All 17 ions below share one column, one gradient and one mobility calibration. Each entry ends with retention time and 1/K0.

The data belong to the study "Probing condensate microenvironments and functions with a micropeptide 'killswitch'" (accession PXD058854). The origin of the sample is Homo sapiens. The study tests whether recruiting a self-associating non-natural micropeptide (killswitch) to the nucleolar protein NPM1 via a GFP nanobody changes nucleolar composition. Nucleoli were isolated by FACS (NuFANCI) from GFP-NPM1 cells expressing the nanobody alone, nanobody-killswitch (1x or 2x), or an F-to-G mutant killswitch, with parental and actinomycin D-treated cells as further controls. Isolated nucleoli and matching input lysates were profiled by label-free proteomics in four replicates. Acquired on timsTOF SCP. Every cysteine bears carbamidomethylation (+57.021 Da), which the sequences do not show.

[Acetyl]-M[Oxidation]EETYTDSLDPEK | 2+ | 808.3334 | 30.2 min | 1.031
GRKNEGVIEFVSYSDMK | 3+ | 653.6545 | 34.4 min | 0.879
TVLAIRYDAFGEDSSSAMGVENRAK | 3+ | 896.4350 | 38.5 min | 1.034
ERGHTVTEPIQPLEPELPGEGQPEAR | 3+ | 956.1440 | 35.6 min | 1.005
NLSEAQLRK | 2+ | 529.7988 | 14.5 min | 0.863
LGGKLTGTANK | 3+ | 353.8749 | 12.4 min | 0.714
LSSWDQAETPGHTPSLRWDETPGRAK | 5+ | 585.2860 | 32.6 min | 0.850
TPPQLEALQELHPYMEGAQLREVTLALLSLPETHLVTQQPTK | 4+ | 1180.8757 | 62.7 min | 1.323
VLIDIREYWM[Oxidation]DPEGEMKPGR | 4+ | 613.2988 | 44.9 min | 0.891
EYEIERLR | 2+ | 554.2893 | 23.1 min | 0.872
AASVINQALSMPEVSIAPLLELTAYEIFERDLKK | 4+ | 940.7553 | 64.1 min | 1.111
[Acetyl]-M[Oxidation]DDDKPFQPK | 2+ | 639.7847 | 18.4 min | 0.938
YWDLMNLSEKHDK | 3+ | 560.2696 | 36.8 min | 0.811
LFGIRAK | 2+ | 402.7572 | 24.1 min | 0.774
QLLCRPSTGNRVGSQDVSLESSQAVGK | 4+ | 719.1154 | 26.9 min | 0.972
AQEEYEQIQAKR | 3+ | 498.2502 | 15.6 min | 0.762
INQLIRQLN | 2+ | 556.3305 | 29.6 min | 0.871